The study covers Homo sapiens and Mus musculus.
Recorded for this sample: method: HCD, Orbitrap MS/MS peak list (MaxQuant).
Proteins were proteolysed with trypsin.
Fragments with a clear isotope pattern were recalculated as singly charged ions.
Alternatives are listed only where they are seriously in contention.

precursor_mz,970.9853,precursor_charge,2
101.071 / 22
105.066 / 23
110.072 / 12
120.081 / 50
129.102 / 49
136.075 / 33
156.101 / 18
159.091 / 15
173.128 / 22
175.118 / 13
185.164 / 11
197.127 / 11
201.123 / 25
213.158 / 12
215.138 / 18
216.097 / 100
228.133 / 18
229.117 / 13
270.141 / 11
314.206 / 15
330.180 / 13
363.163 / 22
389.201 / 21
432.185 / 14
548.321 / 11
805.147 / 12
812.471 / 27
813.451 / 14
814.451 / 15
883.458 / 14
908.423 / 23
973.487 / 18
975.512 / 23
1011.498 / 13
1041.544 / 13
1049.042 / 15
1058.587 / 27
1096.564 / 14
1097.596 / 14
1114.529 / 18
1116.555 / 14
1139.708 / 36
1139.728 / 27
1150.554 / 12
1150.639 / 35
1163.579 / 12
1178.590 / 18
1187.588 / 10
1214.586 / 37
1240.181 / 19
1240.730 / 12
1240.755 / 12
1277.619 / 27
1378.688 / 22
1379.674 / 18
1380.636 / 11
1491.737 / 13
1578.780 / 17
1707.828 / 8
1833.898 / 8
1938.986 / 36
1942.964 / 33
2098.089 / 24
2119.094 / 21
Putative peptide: SQFSLTNGMYPHK(lac)LVF
Certainty: moderate
Neutral mass: 1939.956 Da
Ion assignments:
imm(Q): 101.071
imm(H): 110.072
imm(F): 120.081
imm(Y): 136.075
b2: 216.097
b3: 363.163
b4-18: 432.185
y6: 812.471
y7: 975.512
y9: 1163.579
y10: 1277.619
y11: 1378.688
y12: 1491.737
y13: 1578.780
y14-18: 1707.828